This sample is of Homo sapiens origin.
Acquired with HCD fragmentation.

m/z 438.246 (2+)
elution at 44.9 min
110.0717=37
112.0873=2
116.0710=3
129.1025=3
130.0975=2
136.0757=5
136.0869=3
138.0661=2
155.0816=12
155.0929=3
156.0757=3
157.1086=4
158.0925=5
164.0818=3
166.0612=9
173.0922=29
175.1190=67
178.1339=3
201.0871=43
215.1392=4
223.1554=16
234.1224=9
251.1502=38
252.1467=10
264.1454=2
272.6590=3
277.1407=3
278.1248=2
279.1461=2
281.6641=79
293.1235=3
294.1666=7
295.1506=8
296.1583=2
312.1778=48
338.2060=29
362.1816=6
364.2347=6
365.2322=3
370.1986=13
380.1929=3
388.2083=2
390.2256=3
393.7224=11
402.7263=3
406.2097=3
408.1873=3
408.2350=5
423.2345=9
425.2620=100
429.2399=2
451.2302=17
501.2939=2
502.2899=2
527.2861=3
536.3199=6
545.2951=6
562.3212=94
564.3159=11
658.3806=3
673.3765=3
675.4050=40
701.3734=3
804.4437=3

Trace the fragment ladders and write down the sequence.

Precursor (2+) at m/z 438.246: neutral mass 874.477 Da.

y series, read from the C-terminus, beginning at water plus a proton (19.018):
y1 175.1190: +156.1012 = R
y2 312.1778: +137.0588 = H
y3 425.2620: +113.0842 = L/I
y4 562.3212: +137.0592 = H
y5 675.4050: +113.0838 = L/I
y6 804.4437: +129.0387 = E
Step from the final y ion to the whole peptide (MH+): 71.04 = A

Start at 1.007 (a proton) and follow the b series from the N-terminus:
b2 201.0871: +200.0798 = a gap, perhaps A + E
b4 451.2302: +250.1431 = a gap, perhaps H + L/I
b5 564.3159: +113.0857 = L/I
b6 701.3734: +137.0575 = H
Remainder from the last b ion to MH+ minus water: 156.10 = R

Match: AEIHLHR, calculated mass 874.477 Da. These steps cannot tell L from I.

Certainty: 99%
What each peak is:
y(3) 425.26
y(4) 562.32
y(4)++ 281.66
y(1) 175.12
y(2) 312.18
b(2) 201.09
y(5) 675.41
IH internal 251.15
imm. H 110.07
a(2) 173.09
y(5)++ 338.21
b(4) 451.23
IH-CO internal 223.16
b(5) 564.32
y(6)-H2O++ 393.72
a(4) 423.23
y(2)-NH3 295.15
y(2)-H2O 294.17
y(4)-NH3 545.30
IHL internal 364.23
EIH-H2O internal 362.18
a(5) 536.32
y(3)-NH3 408.24
y(1)-NH3 158.09
y(1)-H2O 157.11
y(6)++ 402.73
b(6) 701.37
y(6) 804.44
EIH internal 380.19
a(6) 673.38
y(5)-NH3 658.38
HLH internal 388.21
b(3)-H2O 296.16
imm. R-NH3 112.09
parent-H2O++ 429.24
IHLH internal 501.29